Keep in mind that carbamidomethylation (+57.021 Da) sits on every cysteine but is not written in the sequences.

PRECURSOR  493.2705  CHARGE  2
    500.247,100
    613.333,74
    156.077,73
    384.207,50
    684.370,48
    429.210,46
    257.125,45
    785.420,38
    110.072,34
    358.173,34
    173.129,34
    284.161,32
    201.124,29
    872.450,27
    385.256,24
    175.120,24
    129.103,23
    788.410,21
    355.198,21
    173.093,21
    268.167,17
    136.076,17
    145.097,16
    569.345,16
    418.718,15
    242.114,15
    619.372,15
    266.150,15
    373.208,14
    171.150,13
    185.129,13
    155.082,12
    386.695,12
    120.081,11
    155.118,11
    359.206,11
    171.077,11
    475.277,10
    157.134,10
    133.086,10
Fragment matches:
m/z 156.077: y1 +H
m/z 257.125: y2 +T
m/z 358.173: y3 +T
m/z 429.210: y4 +A
m/z 500.247: y5 +A
m/z 613.333: y6 +L
m/z 684.370: y7 +A
m/z 785.420: y8 +T
m/z 872.450: y9 +S
m/z 201.124: b2 +LS
m/z 373.208: b4 +TA
m/z 384.207: y8-H2O++
m/z 284.161: b3-H2O
m/z 355.198: b4-H2O
m/z 173.129: a2
m/z 145.097: internal-TA-CO
m/z 155.082: internal-TA-H2O
m/z 157.134: internal-AL-CO
m/z 173.093: internal-TA
m/z 185.129: internal-AL
m/z 110.072: immonium H
Possible peptides:
#1 LSTALAATTH 99%
Elemental formula: C42H72N12O15
Theoretical neutral mass: 984.5240 Da
Mass error: +2.5 ppm
Explained intensity: 73%
From protein: von Willebrand factor C and EGF domain-containing protein (VWCE, Q96DN2)
Residues: 928-937
Organism: Homo sapiens
Order taken from the database: none

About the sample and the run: Origin (species): Homo sapiens. Fragmentation mode: HCD.